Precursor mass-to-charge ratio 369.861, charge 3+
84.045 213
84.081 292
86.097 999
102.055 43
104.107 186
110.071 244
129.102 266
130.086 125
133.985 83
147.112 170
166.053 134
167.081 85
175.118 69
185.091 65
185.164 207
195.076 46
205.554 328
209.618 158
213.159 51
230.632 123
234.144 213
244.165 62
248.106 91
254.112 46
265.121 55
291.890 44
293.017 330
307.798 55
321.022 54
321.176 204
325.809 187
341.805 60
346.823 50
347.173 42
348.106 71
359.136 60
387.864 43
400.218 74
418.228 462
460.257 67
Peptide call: IVM[Oxidation]TQTPSSK (confidence 99%)
Chemical formula: C46H82N12O17S
Explained intensity: 58%
Labelled peaks: immonium Q-NH3 (84.05), immonium K-NH3 (84.08), immonium L/I (86.10), y1-H2O (129.10), y1-NH3 (130.09), y1 (147.11), internal PS-H2O (167.08), internal PS (185.09), a2 (185.16), y4(2+) (209.62), b2 (213.16), y2 (234.14), y3 (321.18), y4-H2O (400.22), y4 (418.23)

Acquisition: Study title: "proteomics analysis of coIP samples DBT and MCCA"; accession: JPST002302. Organism of origin: Mus musculus. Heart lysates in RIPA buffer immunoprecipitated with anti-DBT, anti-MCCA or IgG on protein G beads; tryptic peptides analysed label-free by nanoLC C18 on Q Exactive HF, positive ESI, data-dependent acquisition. Experimental condition: treatment: anti-DBT antibody pull-down. Proteins were subjected to digestion with trypsin. The technique used to fragment the peptides was HCD.